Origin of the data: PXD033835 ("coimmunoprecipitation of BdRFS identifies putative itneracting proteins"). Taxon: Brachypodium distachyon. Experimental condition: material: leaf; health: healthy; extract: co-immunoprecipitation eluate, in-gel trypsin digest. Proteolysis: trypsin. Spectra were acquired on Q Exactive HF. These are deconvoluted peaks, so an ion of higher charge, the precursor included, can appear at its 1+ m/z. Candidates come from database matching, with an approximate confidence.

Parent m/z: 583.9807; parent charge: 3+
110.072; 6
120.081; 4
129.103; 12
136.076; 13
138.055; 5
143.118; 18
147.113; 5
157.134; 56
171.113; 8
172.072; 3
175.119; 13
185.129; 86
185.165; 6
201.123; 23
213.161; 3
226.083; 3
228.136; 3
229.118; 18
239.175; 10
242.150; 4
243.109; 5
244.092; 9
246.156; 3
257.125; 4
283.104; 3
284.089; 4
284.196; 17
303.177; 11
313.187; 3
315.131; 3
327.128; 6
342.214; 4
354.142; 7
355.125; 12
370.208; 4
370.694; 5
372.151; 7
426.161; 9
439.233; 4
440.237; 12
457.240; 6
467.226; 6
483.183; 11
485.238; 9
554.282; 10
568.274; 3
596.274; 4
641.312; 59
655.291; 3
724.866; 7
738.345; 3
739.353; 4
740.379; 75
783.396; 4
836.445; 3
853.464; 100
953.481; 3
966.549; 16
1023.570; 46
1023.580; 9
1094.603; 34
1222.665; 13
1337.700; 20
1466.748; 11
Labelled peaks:
* 175.12 = y1 +R
* 246.16 = y2 +A
* 303.18 = y3 +G
* 440.24 = y4 +H
* 554.28 = y5 +N
* 641.31 = y6 +S
* 740.38 = y7 +V
* 370.69 = y7++
* 853.46 = y8 +I
* 966.55 = y9 +I
* 1023.57 = y10 +G
* 1094.60 = y11 +A
* 1222.67 = y13 +GA
* 1337.70 = y14 +N[+0.9840]
* 1466.75 = y15 +E
* 185.13 = b2 +LA
* 284.20 = b3 +V
* 836.45 = y8-NH3
* 724.87 = y15-H2O++
* 157.13 = a2
* 143.12 = internal AV-CO
* 171.11 = internal AV
* 185.17 = internal IV-CO
* 201.12 = internal VE-CO
* 213.16 = internal IV
* 229.12 = internal VE
* 242.15 = internal AGI
* 244.09 = internal N[+0.9840]GA
* 257.13 = internal GAAG
* 313.19 = internal AAGI
* 315.13 = internal N[+0.9840]GAA
* 110.07 = immonium H
Peptide call: LAVEN[+0.9840]GAAGIIVSNHGAR
Match probability: 98%
Modified residues: deamidation on N5
Elemental formula: C74H124N24O25
Monoisotopic mass: 1748.9169 Da
Error: +1.9 ppm
Share of listed intensity explained: 79%
Cleavages seen: 15 of 17
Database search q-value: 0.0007